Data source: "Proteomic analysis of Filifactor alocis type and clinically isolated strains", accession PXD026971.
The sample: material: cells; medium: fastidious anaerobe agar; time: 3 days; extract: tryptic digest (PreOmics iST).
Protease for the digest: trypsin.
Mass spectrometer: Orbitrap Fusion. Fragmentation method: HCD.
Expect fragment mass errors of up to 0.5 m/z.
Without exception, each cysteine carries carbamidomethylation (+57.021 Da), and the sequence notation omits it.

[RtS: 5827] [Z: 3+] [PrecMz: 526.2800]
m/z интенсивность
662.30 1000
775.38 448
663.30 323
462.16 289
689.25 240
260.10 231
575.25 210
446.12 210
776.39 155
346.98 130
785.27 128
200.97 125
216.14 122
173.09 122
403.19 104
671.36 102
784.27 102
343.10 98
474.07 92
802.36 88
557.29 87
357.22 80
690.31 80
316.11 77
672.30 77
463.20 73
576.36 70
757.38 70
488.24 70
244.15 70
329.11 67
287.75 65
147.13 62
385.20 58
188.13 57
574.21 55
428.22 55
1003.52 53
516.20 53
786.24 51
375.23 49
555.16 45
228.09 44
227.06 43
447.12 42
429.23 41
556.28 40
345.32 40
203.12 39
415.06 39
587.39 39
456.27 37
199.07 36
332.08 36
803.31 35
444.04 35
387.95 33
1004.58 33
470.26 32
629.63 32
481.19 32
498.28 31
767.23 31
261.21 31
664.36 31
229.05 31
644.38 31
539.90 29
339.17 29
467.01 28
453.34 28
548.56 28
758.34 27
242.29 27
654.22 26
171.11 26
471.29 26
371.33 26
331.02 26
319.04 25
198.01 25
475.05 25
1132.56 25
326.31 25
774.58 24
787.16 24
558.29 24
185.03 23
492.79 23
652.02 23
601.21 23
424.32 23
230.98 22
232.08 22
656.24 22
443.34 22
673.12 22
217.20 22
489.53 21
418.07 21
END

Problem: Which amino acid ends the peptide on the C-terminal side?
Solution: Lysine, written K.

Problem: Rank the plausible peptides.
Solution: NTMVQDLISLSDLK [secure, 99%]

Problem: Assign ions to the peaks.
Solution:
147.13,y1
260.10,y2
375.23,y3
462.16,y4
575.25,y5
662.30,y6
775.38,y7
1003.52,y9
216.14,b2
346.98,b3
446.12,b4
574.21,b5
689.25,b6
802.36,b7
357.22,y3-H2O
198.01,b2-H2O
784.27,b7-H2O
785.27,b7-NH3
319.04,a3
557.29,y5-H2O or y10-H2O(2+)
447.12,b4 iso1
463.20,y4 iso1
576.36,y5 iso1
663.30,y6 iso1
690.31,b6 iso1
776.39,y7 iso1
786.24,b7-NH3 iso1
803.31,b7 iso1
1004.58,y9 iso1

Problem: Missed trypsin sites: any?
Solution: None were missed.

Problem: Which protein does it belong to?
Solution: Uncharacterized protein (HMPREF0389_00526, D6GSG8), residues 44 to 57.

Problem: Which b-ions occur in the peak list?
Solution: b2, b3, b4, b5, b6 and b7.